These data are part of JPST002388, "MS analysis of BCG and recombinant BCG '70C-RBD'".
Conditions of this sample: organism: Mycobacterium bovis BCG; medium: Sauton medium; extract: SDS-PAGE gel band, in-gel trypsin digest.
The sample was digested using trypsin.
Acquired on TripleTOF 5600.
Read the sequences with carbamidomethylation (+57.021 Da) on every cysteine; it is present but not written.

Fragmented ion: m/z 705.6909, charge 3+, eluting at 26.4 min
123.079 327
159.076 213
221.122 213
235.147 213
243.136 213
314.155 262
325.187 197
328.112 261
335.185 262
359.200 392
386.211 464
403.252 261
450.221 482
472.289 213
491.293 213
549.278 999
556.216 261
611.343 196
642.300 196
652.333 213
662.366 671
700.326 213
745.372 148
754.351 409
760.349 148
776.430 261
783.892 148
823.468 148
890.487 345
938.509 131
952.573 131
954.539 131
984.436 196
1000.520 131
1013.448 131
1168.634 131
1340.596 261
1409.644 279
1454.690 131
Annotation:
y4 450.22
y5 +V 549.28
y6 +I 662.37
y8 +DL 890.49
b7 754.35
b9 +ET 984.44
b12 +LQD 1340.60
y4-CH4SO 386.21
y9-H2O 1000.52
int DPD 328.11
Sequence: VVDPDDIETLQDLIVGAM[Oxidation]R, probable
Mods: oxidation on M18; Molecular formula: C90H151N23O33S; Calculated monoisotopic mass: 2114.0565 Da; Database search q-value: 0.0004; Precursor neutral mass: 2114.051 Da; Order taken from the database: V1-I7, E8-T9, L10-Q11, G16-R19